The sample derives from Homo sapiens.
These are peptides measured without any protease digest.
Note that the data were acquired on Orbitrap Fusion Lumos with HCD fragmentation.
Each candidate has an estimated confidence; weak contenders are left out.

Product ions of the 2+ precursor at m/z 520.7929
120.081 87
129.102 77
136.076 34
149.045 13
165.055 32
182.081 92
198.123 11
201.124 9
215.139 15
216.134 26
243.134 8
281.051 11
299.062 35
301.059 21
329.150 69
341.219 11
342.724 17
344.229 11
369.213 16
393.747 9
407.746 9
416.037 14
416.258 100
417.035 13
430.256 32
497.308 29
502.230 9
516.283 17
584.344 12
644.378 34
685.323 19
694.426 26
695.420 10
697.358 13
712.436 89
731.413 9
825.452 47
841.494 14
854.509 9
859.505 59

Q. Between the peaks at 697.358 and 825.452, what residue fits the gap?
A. The step is 128.094; lysine (K) has residue mass 128.095 and matches it.

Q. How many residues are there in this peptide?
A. Residue count: 9.

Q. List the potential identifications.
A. SKKPTGLFY, 95%

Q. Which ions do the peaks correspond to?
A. 182.08 -> y1, 712.44 -> b7, 120.08 -> Imm-F, 329.15 -> y2, 859.51 -> b8, 825.45 -> y7, 136.08 -> Imm-Y, 430.26 -> b8 2+, 694.43 -> b7-H2O, 216.13 -> b2, 516.28 -> internal PTGLF, 369.21 -> internal PTGL, 841.49 -> b8-H2O, 697.36 -> y6, 344.23 -> b3, 198.12 -> b2-H2O

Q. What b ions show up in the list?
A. b2, b3, b7 and b8.

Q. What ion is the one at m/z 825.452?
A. Identity of m/z 825.452: y7 - the last 7 residues (KPTGLFY), charge 1+.